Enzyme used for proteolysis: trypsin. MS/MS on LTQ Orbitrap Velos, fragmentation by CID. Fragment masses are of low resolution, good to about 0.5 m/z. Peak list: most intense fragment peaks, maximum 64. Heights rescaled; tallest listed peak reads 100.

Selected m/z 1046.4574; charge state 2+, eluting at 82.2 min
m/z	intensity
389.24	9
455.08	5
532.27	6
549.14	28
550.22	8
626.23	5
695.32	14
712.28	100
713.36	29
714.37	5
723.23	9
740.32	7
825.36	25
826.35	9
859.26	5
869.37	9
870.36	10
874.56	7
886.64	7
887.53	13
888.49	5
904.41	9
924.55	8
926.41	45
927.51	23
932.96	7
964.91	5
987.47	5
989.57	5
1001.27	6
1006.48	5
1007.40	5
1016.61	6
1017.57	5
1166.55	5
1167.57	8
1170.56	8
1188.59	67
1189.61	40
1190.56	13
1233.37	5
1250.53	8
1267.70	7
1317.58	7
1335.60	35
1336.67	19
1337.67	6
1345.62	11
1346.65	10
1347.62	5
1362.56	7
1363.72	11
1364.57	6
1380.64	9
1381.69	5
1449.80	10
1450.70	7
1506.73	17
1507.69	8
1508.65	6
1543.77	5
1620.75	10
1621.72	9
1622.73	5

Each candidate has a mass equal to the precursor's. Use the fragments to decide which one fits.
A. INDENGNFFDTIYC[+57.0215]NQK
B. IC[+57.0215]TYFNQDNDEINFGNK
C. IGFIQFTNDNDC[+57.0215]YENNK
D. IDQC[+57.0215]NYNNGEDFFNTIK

Answer: A (INDENGNFFDTIYC[+57.0215]NQK). Matched b and y ion counts: 17 for A, 3 for B, 2 for C and 1 for D.

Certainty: high
Labelled peaks: 389.24 = y3; 549.14 = y4; 712.28 = y5; 825.36 = y6; 926.41 = y7; 1188.59 = y9; 1335.60 = y10; 1449.80 = y11; 1506.73 = y12; 1620.75 = y13; 932.96 = y15^2+; 904.41 = b8; 1166.55 = b10; 1267.70 = b11; 1380.64 = b12; 1543.77 = b13; 532.27 = y4-NH3; 695.32 = y5-NH3; 1170.56 = y9-H2O; 1317.58 = y10-H2O; 455.08 = b4-NH3; 626.23 = b6-NH3; 740.32 = b7-NH3; 1250.53 = b11-NH3; 1362.56 = b12-H2O; 550.22 = y4 13C; 713.36 = y5 13C; 826.35 = y6 13C; 927.51 = y7 13C; 1189.61 = y9 13C; 1336.67 = y10 13C; 1381.69 = b12 13C; 1450.70 = y11 13C; 1507.69 = y12 13C; 1621.72 = y13 13C